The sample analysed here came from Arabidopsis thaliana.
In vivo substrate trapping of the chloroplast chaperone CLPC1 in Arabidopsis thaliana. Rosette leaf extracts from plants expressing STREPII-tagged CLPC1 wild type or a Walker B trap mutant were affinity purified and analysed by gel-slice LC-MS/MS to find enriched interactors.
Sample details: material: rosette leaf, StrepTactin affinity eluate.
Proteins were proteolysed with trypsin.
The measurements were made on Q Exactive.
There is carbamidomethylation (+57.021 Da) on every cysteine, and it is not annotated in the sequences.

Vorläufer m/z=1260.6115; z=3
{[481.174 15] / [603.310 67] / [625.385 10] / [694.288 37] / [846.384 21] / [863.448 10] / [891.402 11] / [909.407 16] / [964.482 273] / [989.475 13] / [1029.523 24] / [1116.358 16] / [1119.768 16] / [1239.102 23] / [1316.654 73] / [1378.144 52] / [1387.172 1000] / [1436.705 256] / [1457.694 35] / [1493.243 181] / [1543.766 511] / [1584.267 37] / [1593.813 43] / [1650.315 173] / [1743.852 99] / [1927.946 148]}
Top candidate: FM(ox)DANVTLVPSITSSSADPSGRVDTWPTLDGELER
Est. probability: 0.90
Other candidates: -
Molecular formula: C162H255N43O59S
Calculated mass: 3778.7996 Da
Backbone bonds with an ion: 10 of 34
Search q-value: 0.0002
Precursor neutral mass: 3778.813 Da
Residues the ladder does not order: F1-A4, N5-V6, P10-D18, P19-S20, G21-D24, T25-W26, P27-D30, G31-R35
Ions assigned:
y26²⁺: 1387.172
y29²⁺: 1543.766
y17²⁺: 964.482
y27²⁺: 1436.705
y28²⁺: 1493.243
y31²⁺: 1650.315
y17: 1927.946
y15: 1743.852
y11: 1316.654
y5: 603.310
y26-H2O²⁺: 1378.144
b6: 694.288
y9: 1029.523
b4: 481.174
b9-H2O: 989.475
b8-NH3: 891.402